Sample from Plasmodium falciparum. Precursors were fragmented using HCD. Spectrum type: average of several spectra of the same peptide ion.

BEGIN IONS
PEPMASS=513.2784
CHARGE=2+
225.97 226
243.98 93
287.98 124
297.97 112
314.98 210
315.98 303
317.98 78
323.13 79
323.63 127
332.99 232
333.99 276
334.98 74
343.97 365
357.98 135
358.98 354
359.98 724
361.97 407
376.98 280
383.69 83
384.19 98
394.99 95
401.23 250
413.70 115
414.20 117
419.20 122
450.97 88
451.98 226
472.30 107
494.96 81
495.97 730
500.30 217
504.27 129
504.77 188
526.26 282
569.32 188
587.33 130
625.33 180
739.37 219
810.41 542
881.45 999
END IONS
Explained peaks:
* 526.26 = y4
* 625.33 = y5 +V
* 739.37 = y6 +N
* 810.41 = y7 +A
* 401.23 = b3 +(+144.10)-AAN
* 500.30 = b4 +V
* 587.33 = b5 +S
* 569.32 = b5-18
* 472.30 = a4
* 504.27 = precursor-18(2+)
* 504.77 = precursor-17(2+)
Potential peptides:
1) (+144.10)-AANVSYTR (confidence 0.99)
Formula: C41[13C]3H72N13[15N]O14; Intensity explained: 26%; Bonds covered: 5 of 7; Stretches of unproven order: Y6-R8